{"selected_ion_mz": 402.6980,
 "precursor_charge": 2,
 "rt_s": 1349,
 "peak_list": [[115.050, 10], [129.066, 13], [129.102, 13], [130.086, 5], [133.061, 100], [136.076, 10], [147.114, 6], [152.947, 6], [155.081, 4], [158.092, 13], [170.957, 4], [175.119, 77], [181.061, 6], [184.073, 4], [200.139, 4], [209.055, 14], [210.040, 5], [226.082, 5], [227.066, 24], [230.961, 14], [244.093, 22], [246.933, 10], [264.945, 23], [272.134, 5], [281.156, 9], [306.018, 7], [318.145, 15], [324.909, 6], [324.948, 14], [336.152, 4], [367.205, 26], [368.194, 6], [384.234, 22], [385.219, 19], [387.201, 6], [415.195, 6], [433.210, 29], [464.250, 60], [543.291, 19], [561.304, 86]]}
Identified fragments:
147.114: y(1)
464.250: y(4)
561.304: y(5)
281.156: y(5)²⁺
244.093: b(2)
129.102: y(1)-H2O
130.086: y(1)-NH3
226.082: b(2)-H2O
227.066: b(2)-NH3
318.145: int(PGY)
415.195: int(PPGY)
136.076: imm. Y
First choice: DQPPGYK (95%)
Modifications: none; Intensity explained: 36%; Observed mass: 803.381 Da; Residues whose order the peaks leave open: D1-Q2, P4-Y6

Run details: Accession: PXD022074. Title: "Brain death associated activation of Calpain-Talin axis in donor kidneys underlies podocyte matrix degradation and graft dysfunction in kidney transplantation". Organism(s): Homo sapiens. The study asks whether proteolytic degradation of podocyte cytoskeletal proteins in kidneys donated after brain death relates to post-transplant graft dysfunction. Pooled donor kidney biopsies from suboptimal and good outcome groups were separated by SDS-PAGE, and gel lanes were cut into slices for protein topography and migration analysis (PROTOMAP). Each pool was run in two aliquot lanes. Sample details: run type: fraction series; material: kidney cortex biopsy, pooled; fraction: gel slice 03. Proteolytic enzyme: trypsin. The experiment used Q Exactive HF as its mass spectrometer.